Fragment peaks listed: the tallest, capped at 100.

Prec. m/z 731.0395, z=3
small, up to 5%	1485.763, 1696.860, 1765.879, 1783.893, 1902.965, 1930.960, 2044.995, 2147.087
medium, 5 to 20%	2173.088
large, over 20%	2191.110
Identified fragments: b14 at 1485.76 | b16 at 1696.86 | b17-H2O at 1765.88 | b17 at 1783.89 | a18 at 1902.97 | b18 at 1930.96 | b19 at 2045.00 | precursor at 2191.11
Likeliest peptide: RMKNIGRDTPTSAGPNSFNK
Probability: 90%
Competing matches: n/a
Mods: none; Formula: C91H151N31O30S; Mass error: +0.1 ppm; Explained intensity: 94%; Bonds covered: 5 of 19; Protein match: PEST proteolytic signal-containing nuclear protein (PCNP, Q8WW12); Order not shown by the fragments: R1-G14, P15-N16

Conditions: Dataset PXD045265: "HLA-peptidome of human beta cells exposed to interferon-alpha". Taxonomy: Homo sapiens. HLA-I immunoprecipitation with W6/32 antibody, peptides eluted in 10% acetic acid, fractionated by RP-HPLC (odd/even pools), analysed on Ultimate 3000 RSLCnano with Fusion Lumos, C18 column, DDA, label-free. Sample details: strain: ECN90 beta-cell line; material: pancreatic beta cells; treatment: interferon-alpha; fraction: odd HPLC fractions pool. The peptides went into the measurement without being digested by a protease.